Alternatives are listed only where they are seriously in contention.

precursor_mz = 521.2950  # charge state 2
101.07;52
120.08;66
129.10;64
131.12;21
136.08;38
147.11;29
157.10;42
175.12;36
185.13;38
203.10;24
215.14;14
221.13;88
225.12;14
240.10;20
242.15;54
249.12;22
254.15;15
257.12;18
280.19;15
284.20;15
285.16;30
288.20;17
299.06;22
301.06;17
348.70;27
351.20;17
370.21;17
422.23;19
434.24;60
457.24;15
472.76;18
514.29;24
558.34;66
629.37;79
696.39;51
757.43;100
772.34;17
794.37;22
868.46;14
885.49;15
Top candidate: [+43.0058]-LQQAGNVLR, probability 99%
Molecular formula: C43H76N16O14
Calculated mass: 1040.5727 Da
Error: +2.6 ppm
Backbone bonds with an ion: 6 of 8
Observed mass: 1040.575 Da
Order taken from the database: G5-V7
Peak identities:
- imm(Q), 101.07
- a1, 129.10
- b1, 157.10
- y1, 175.12
- QAG internal, 257.12
- b2, 285.16
- y2, 288.20
- y5, 558.34
- y6, 629.37
- y7, 757.43
- y8-NH3, 868.46
- y8, 885.49

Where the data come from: The sample comes from Homo sapiens. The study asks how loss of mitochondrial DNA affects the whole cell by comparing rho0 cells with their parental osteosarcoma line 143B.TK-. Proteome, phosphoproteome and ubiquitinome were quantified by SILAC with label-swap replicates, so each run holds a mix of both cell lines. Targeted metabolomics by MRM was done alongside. Sample details: material: cells; strain: 143B.TK- and its rho0 derivative (mixed); method: SILAC labelling, Q Exactive; silac mix: rho0 cells versus parental 143B.TK- cells. Digestion: trypsin. The experiment used HCD for fragmentation.